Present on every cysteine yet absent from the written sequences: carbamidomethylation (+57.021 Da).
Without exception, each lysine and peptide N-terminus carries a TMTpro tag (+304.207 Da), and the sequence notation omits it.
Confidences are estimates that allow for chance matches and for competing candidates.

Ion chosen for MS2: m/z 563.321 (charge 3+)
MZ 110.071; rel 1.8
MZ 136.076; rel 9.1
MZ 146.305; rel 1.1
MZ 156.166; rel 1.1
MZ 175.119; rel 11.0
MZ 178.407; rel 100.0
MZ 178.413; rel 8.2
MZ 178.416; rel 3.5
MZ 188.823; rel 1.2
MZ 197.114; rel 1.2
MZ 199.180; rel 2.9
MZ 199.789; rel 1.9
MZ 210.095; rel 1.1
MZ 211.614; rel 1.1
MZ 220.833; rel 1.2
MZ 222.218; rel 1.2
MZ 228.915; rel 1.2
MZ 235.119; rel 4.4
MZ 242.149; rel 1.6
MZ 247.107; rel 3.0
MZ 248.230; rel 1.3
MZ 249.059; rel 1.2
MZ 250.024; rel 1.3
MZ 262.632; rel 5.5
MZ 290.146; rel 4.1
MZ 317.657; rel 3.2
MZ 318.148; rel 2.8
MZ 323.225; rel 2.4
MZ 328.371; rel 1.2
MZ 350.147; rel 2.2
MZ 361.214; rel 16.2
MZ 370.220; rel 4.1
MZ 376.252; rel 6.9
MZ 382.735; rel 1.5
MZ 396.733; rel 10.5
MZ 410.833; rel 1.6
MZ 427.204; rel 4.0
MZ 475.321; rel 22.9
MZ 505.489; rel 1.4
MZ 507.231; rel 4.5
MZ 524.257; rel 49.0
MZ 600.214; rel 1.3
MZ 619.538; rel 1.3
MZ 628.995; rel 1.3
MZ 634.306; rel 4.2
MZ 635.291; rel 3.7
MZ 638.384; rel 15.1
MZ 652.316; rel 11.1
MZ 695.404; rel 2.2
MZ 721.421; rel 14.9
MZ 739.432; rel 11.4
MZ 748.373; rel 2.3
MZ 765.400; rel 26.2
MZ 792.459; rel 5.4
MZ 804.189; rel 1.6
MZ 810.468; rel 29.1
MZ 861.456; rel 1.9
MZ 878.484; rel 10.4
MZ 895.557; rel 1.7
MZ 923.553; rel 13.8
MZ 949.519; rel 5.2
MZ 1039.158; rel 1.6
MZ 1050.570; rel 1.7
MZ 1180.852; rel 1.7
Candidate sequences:
1. AVYTALLQPHDR - 99%
Molecular formula: C70[13C]7H123N19[15N]2O21 | Calculated mass: 1686.9378 Da | Explained intensity: 61% | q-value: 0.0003 | Protein match: Serine hydroxymethyltransferase, mitochondrial (SHMT2, P34897) | Position in protein: 149-160 | Peptide ends: one end was not made by the enzyme | Residues the ladder does not order: none
Peak assignments: 524.257 = y4 | 810.468 = b5 | 765.400 = y6 | 475.321 = b2 | 638.384 = b3 | 721.421 = b4-H2O | 923.553 = b6 | 739.432 = b4 | 652.316 = y5 | 175.119 = y1 | 878.484 = y7 | 136.076 = immonium Y | 376.252 = b1 | 262.632 = y4^2+ | 792.459 = b5-H2O | 949.519 = y8 | 507.231 = y4-NH3 | 235.119 = int. PH | 634.306 = y5-H2O | 290.146 = y2 | 427.204 = y3 | 635.291 = y5-NH3 | 317.657 = y5-H2O^2+ | 318.148 = y5-NH3^2+ | 748.373 = y6-NH3 | 350.147 = int. PHD | 861.456 = y7-NH3 | 110.071 = immonium H | 1050.570 = y9 | 895.557 = a6 | 242.149 = int. LQ

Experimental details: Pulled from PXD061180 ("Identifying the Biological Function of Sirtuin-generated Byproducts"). Organism of origin: Homo sapiens. Proteolysis was carried out with trypsin. Peptides were fragmented with HCD and the spectra were recorded on Orbitrap Fusion Lumos.